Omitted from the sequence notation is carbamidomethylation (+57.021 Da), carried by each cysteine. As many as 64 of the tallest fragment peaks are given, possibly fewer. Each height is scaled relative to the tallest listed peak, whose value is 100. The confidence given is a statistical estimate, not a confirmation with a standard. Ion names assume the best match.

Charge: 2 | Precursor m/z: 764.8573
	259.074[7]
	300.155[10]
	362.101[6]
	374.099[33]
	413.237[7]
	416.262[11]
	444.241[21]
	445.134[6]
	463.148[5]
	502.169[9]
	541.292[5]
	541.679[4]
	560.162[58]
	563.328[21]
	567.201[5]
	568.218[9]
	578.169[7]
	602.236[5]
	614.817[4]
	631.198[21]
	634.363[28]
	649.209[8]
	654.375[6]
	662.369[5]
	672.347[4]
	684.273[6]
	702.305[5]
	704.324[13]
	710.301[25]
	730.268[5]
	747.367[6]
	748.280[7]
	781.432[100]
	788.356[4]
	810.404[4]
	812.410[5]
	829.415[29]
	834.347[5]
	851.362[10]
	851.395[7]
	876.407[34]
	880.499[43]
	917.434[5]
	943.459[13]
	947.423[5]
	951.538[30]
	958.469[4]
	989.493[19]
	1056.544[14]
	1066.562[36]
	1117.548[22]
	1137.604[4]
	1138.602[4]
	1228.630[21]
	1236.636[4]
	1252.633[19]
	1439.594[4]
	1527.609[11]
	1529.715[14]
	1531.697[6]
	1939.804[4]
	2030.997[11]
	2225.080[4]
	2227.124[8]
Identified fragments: 416.262 -> y3 +QLR, 563.328 -> y4 +F, 634.363 -> y5 +A, 781.432 -> y6 +F, 880.499 -> y7 +V, 951.538 -> y8 +A, 1066.562 -> y9 +D, 1137.604 -> y10 +A, 1252.633 -> y11 +D, 463.148 -> b4, 578.169 -> b5 +D, 649.209 -> b6 +A, 748.280 -> b7 +V, 259.074 -> b2-H2O, 374.099 -> b3-H2O, 445.134 -> b4-H2O, 560.162 -> b5-H2O, 631.198 -> b6-H2O, 730.268 -> b7-H2O, 1138.602 -> y10 M+1
Plausible peptides:
1. EM(+15.99)DADAVFAFQLR [almost certain, 99%]
Theoretical neutral mass: 1527.7028 Da | Error: -1.8 ppm | Cleavages seen: 9 of 12 | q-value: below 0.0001 | Protein match: 3'-phosphoadenosine 5'-phosphosulfate synthase 2 (PAPSS2, A0AAA9SQ55) | Residues: 405-417 | Precursor neutral mass: 1527.700 Da
Another precursor seems to contribute: DLAIQLGM(+15.99)LDPAEK [z=2] - 300.155 -> b3, 413.237 -> b4, 444.241 -> y4, 541.292 -> b5, 654.375 -> b6, 876.407 -> y8, 989.493 -> y9, 1117.548 -> y10

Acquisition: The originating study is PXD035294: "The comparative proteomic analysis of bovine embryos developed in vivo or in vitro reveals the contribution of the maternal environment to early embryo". The sample is from Bos taurus. Conditions of this sample: material: pool of 4 embryos; time: 4-6 cell stage. Digestion of the proteins employed trypsin. The instrument used was timsTOF.